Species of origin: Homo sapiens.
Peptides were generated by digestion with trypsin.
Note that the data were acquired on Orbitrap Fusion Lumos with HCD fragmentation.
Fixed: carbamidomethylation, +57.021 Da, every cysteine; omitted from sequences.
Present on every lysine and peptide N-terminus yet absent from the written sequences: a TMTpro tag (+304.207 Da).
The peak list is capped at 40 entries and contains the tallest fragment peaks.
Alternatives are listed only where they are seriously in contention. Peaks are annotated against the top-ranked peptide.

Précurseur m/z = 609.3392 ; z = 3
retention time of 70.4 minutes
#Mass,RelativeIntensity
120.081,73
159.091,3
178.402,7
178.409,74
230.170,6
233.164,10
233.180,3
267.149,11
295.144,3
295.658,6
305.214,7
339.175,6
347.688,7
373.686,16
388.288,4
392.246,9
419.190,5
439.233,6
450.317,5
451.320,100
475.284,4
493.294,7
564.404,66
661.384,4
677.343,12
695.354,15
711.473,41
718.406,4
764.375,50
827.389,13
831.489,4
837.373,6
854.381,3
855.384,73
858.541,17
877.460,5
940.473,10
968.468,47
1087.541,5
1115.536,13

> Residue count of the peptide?
10 amino acid residues.

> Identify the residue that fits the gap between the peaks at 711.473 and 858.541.
The difference is 147.068, which corresponds to phenylalanine (F), residue mass 147.068.

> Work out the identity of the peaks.
451.320 = y(1), 564.404 = y(2), 711.473 = y(3), 858.541 = y(4), 392.246 = b(1), 493.294 = b(2), 695.354 = b(4), 855.384 = b(5), 968.468 = b(6), 1115.536 = b(7), 475.284 = b(2)-18, 677.343 = b(4)-18, 837.373 = b(5)-18, 827.389 = a(5), 940.473 = a(6), 1087.541 = a(7), 267.149 = internal-FF-28, 295.144 = internal-FF, 120.081 = immonium F, 305.214 = intact tag

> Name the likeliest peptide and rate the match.
1. STDSCLFFIK [very high, 99%]